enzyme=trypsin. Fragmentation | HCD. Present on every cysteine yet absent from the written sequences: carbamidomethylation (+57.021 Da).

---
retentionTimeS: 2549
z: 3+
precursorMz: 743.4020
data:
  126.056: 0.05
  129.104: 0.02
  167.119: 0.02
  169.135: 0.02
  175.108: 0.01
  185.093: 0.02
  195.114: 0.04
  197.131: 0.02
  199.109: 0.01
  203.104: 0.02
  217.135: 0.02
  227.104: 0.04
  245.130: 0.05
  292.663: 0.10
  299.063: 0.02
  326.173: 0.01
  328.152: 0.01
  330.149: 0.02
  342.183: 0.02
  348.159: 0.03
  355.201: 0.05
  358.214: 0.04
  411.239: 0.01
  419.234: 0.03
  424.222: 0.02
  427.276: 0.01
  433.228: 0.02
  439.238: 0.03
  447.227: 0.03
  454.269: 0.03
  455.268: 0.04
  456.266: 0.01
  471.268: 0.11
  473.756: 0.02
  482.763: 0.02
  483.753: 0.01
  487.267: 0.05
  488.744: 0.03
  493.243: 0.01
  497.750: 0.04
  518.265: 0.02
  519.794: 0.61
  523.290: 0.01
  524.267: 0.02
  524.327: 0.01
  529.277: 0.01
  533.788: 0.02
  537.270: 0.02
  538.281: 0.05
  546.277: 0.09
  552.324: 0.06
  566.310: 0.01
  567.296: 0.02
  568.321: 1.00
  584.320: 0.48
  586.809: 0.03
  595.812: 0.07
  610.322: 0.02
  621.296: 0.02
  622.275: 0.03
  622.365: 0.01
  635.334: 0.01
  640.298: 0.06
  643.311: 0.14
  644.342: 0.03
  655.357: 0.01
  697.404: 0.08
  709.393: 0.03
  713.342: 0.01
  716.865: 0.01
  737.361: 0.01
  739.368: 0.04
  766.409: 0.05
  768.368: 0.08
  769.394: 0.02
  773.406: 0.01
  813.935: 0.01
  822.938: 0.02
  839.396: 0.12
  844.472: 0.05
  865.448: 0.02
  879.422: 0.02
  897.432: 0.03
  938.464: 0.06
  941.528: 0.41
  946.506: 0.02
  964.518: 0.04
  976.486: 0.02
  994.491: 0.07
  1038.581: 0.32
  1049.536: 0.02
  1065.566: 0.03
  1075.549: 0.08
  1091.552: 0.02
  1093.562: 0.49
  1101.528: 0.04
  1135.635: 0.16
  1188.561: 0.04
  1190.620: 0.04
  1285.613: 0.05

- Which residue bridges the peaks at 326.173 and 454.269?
  Between the peaks lies a gap of 128.096, matching lysine (K), for which the residue mass is 128.095.

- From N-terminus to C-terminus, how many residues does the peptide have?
  Length: 22 residues.

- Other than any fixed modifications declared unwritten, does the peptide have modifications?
  No modification to report.

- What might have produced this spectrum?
  - VPEKPASGPTEPPPFLPPAGSR (near certain)

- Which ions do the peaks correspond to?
  int. PP-CO at 167.119; a2 at 169.135; int. PP at 195.114; b2 at 197.131; int. PT at 199.109; int. PF-CO at 217.135; int. PE at 227.104; int. PF at 245.130; y6++ at 292.663; b3 at 326.173; int. PTE at 328.152; int. PPF at 342.183; b7++ at 355.201; int. PFL at 358.214; int. PPPF at 439.238; b4 at 454.269; int. PPFL at 455.268; y9++ at 471.268; b10-H2O++ at 473.756; b10++ at 482.763; y5 at 487.267; y10++ at 519.794; int. PEKPA at 523.290; b11-H2O++ at 538.281; int. PPPFL at 552.324; y6-H2O at 566.310; y6-NH3 at 567.296; y11++ at 568.321; y6 at 584.320; b12-H2O++ at 586.809; b12++ at 595.812; int. PEKPAS at 610.322; b6 at 622.365; b13-H2O++ at 635.334; b13++ at 644.342; y7 at 697.404; b7 at 709.393; b8 at 766.409; b16-H2O++ at 813.935; b16++ at 822.938; y8 at 844.472; y9 at 941.528; b10-H2O at 946.506; b10 at 964.518; y10 at 1038.581; a11 at 1065.566; b11-H2O at 1075.549; b11 at 1093.562; y11 at 1135.635; b12 at 1190.620

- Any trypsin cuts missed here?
  Count: 0.

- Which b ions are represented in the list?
  b2, b3, b4, b6, b7, b8, b10, b11, b12, b13 and b16.